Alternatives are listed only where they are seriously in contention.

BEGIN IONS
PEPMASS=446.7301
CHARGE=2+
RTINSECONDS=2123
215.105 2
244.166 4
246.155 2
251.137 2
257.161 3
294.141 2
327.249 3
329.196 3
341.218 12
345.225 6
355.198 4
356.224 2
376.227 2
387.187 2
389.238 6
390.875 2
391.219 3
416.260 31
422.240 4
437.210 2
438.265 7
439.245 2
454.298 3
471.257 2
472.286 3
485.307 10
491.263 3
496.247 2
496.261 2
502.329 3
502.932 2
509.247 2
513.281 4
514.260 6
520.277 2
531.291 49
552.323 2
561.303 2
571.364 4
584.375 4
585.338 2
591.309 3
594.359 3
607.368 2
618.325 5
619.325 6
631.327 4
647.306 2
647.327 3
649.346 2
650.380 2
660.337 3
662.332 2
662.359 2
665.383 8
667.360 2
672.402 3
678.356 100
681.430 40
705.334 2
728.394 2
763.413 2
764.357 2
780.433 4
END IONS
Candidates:
1. DVFDAAVR, very strong, 99%
Molecular formula: C39H61N11O13; Intensity explained: 49%; Bond coverage: 4 of 7; Observed mass: 891.446 Da
Fragment assignments: y3 (345.225), y4 (416.260), y5 (531.291), y6 (678.356), b2 (215.105), y2-NH3 (257.161), y5-H2O (513.281), y5-NH3 (514.260), y6-H2O (660.337)

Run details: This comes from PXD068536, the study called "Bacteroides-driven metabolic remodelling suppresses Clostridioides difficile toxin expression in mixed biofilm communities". The sample was prepared from Phocaeicola dorei CL02T00C15. Recorded for this sample: strain: CL02T00C15; medium: SAB+ broth. Digestion: trypsin. Analysis was carried out on timsTOF Pro.